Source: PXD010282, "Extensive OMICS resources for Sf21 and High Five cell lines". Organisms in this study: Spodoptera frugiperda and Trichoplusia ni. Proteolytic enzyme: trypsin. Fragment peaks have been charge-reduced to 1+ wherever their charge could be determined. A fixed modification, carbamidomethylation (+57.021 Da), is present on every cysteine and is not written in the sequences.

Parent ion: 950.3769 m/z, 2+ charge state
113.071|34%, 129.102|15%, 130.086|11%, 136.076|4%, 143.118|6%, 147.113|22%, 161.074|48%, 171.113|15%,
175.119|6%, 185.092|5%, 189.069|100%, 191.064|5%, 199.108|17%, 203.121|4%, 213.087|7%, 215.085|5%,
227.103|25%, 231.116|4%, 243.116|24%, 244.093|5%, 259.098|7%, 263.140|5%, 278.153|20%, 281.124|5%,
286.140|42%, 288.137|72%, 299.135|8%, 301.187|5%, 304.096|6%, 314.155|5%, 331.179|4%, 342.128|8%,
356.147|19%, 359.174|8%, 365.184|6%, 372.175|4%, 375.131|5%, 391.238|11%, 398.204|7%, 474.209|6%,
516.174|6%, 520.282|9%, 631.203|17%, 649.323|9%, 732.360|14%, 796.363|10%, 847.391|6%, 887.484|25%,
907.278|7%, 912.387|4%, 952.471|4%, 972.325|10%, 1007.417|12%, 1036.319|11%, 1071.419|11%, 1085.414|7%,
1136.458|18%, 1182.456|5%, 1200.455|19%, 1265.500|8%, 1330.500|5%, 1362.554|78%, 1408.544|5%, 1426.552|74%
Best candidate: GMVADPEECDM[+15.9949]EELMK
Certainty: confident, 99%
Lower-ranked matches: -
Modifications: oxidation on M11
Elemental formula: C75H122N18O31S4
Mass error: -0.7 ppm
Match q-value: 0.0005
Residues the ladder does not order: G1-M2, P6-E7, C9-D10
Peak identities:
113.071|34% [?], 129.102|15% [y1-H2O], 130.086|11% [y1-NH3], 136.076|4% [?], 143.118|6% [VA-CO internal], 147.113|22% [y1], 161.074|48% [a2], 171.113|15% [VA internal],
175.119|6% [?], 185.092|5% [DP-CO internal], 189.069|100% [b2], 191.064|5% [?], 199.108|17% [PE-CO internal], 203.121|4% [MV-CO internal], 213.087|7% [DP internal], 215.085|5% [?],
227.103|25% [PE internal], 231.116|4% [MV internal], 243.116|24% [?], 244.093|5% [?], 259.098|7% [?], 263.140|5% [?], 278.153|20% [y2], 281.124|5% [?],
286.140|42% [VAD internal], 288.137|72% [b3], 299.135|8% [?], 301.187|5% [?], 304.096|6% [?], 314.155|5% [?], 331.179|4% [a4], 342.128|8% [DPE internal],
356.147|19% [PEE internal], 359.174|8% [b4], 365.184|6% [?], 372.175|4% [EEL internal], 375.131|5% [?], 391.238|11% [y3], 398.204|7% [?], 474.209|6% [?],
516.174|6% [PEEC internal], 520.282|9% [y4], 631.203|17% [PEECD internal], 649.323|9% [y5], 732.360|14% [y6-CH4SO], 796.363|10% [y6], 847.391|6% [y7-CH4SO], 887.484|25% [?],
907.278|7% [?], 912.387|4% [?], 952.471|4% [?], 972.325|10% [?], 1007.417|12% [y8-CH4SO], 1036.319|11% [?], 1071.419|11% [y8], 1085.414|7% [?],
1136.458|18% [y9-CH4SO], 1182.456|5% [y9-H2O], 1200.455|19% [y9], 1265.500|8% [y10-CH4SO], 1330.500|5% [?], 1362.554|78% [y11-CH4SO], 1408.544|5% [y11-H2O], 1426.552|74% [y11]